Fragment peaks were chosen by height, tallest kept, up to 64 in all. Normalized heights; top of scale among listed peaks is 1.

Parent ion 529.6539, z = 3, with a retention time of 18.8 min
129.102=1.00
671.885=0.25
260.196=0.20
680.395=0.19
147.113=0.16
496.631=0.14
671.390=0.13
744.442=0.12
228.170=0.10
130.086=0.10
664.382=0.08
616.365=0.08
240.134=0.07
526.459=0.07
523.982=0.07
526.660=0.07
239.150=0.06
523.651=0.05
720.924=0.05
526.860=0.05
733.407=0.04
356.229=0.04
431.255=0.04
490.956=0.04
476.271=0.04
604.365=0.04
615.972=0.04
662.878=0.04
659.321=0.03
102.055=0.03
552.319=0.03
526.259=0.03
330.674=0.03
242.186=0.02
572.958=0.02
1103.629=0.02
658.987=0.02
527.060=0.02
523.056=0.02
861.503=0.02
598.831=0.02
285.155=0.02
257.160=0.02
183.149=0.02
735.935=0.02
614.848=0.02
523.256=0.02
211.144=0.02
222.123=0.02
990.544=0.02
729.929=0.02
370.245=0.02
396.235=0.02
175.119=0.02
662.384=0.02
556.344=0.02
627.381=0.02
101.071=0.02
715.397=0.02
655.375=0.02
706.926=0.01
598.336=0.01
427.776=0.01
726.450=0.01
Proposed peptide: VKQKLEKEKSELK (confident)
Modifications: none | Elemental formula: C70H127N19O22 | Mass error: -0.3 ppm | Intensity explained: 80% | Neutral mass: 1585.940 Da | Order not fixed by the main ion series: S10-E11
Annotation:
129.102,y1-H2O
671.885,y11-NH3++
260.196,y2
680.395,y11++
147.113,y1
496.631,y12+++
671.390,y11-H2O++
744.442,y12++
228.170,b2
130.086,y1-NH3
664.382,b11++
616.365,y10++
523.982,precursor-NH3+++
523.651,precursor-H2O+++
720.924,b12++
733.407,y6
356.229,b3
431.255,y7++
476.271,y4
604.365,y5
102.055,immonium E
552.319,y9++
242.186,y2-H2O
1103.629,y9
861.503,y7
257.160,int KQ
735.935,y12-NH3++
211.144,b2-NH3
990.544,y8
370.245,int QKL
556.344,b9++
101.071,immonium Q
715.397,y6-H2O
655.375,b11-H2O++
427.776,b7++
726.450,b6

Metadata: In terms of species, the sample is from Homo sapiens. Cleaved with trypsin. Method used for fragmentation: HCD.